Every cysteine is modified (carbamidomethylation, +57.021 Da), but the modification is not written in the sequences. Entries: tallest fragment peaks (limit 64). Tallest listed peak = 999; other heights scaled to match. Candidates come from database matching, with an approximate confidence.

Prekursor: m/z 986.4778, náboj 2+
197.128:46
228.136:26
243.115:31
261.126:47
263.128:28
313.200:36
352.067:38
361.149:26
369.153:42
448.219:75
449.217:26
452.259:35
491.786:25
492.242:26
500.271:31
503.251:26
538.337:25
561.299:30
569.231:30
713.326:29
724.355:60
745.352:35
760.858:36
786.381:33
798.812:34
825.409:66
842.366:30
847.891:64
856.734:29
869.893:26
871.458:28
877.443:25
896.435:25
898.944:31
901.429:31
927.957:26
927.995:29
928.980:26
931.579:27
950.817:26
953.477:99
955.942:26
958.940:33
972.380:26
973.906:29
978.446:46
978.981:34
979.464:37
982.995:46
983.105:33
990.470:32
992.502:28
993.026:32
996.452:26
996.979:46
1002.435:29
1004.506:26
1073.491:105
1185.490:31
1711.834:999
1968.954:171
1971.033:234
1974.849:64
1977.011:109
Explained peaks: 448.219 [y4]; 561.299 [y5 +L]; 724.355 [y6 +Y]; 825.409 [y7 +T]; 1073.491 [y9 +TM[+15.9949]]; 1711.834 [y16]; 261.126 [b2 +LM[+15.9949]]; 786.381 [b8]; 197.128 [b2-CH4SO]; 243.115 [b2-H2O]; 569.231 [b6-NH3]
What it could be:
1) LM[+15.9949]PNGGSLITM[+15.9949]TYLGSER (0.45)
2) IM[+15.9949]PNGGSLITM[+15.9949]TYLGSER (0.45)
Mass alone cannot separate the I and L versions.
Neutral mass: 1970.941 Da

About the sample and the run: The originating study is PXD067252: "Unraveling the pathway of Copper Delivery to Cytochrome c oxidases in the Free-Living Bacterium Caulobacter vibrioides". The sample material stems from Caulobacter vibrioides NA1000. The sample: strain: NA1000; material: whole cells. enzyme=trypsin. The instrument in this experiment was timsTOF Pro.